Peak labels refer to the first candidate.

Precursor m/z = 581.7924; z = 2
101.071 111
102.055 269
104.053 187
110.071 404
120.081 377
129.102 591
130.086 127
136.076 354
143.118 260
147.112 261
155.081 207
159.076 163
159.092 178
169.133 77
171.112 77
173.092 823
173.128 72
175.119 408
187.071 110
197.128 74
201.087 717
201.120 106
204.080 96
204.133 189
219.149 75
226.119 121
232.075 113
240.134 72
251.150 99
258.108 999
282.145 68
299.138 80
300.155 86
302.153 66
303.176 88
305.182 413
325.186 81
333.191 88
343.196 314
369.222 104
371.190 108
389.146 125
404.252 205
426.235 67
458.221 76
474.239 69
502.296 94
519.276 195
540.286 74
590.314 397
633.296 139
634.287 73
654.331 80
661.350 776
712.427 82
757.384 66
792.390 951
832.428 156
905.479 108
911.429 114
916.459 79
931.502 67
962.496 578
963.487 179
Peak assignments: 258.108 (b3+); 792.390 (y8+); 173.092 (a2+); 661.350 (y7+); 201.087 (b2+); 129.102 (y1-H2O+); 962.496 (y10+); 305.182 (y3+); 590.314 (y6+); 343.196 (a4+); 102.055 (immonium E); 147.112 (y1+); 143.118 (internal GL-CO); 404.252 (y4+); 519.276 (y5+); 204.133 (y2+); 104.053 (immonium M); 963.487 (y10+ 13C); 159.076 (internal TG); 130.086 (y1-NH3+); 389.146 (internal MAAD); 187.071 (internal EG); 905.479 (y9+); 371.190 (b4+); 201.120 (internal VT); 300.155 (internal EGL); 171.112 (internal GL); 173.128 (internal VT-CO); 282.145 (internal EGL-H2O); 302.153 (internal GLM)
Possible identities:
1) AEGLMAADVTGK	99%
Mods: none | Molecular formula: C48H83N13O18S | Calculated monoisotopic mass: 1161.5700 Da | Bond coverage: 10 of 11

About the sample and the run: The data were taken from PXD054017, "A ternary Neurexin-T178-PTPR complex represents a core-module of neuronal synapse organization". The study's record names Mus musculus and Rattus norvegicus. Recorded for this sample: material: brain membrane fraction; treatment: none (input membranes); method: Q Exactive HF-X, HCD top25. Digestion protease: trypsin. Dissociation method: HCD.